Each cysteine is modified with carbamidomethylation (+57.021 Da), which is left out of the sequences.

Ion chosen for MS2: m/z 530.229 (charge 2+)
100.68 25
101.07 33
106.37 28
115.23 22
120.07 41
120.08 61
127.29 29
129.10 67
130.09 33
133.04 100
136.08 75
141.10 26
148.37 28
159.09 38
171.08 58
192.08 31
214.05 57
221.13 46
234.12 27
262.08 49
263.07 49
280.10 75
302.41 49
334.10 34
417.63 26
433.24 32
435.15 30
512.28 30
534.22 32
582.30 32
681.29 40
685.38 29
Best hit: TAM[Oxidation]DVFVCT
Est. probability: 0.99
Chemical formula: C44H70N10O16S2
Monoisotopic mass: 1058.4413 Da
Share of listed intensity explained: 35%
Bond coverage: 5 of 8
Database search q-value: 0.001
Taxon: Homo sapiens
Observed mass: 1058.443 Da
Specificity: one end was not made by the enzyme
Peak identities: 120.07 [y1], 280.10 [y2], 435.15 [b4], 534.22 [b5], 681.29 [b6], 262.08 [y2-H2O], 334.10 [int(AM[Oxidation]D)], 120.08 [imm. F], 133.04 [imm. C(cam)]

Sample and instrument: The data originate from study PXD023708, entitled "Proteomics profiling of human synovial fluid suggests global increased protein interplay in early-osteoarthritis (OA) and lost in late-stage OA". organism=Homo sapiens. The sample: material: synovial fluid; clinical group: knee osteoarthritis. Digestion was done with trypsin. For these measurements the instrument was Q Exactive HF-X and fragmentation was done by HCD.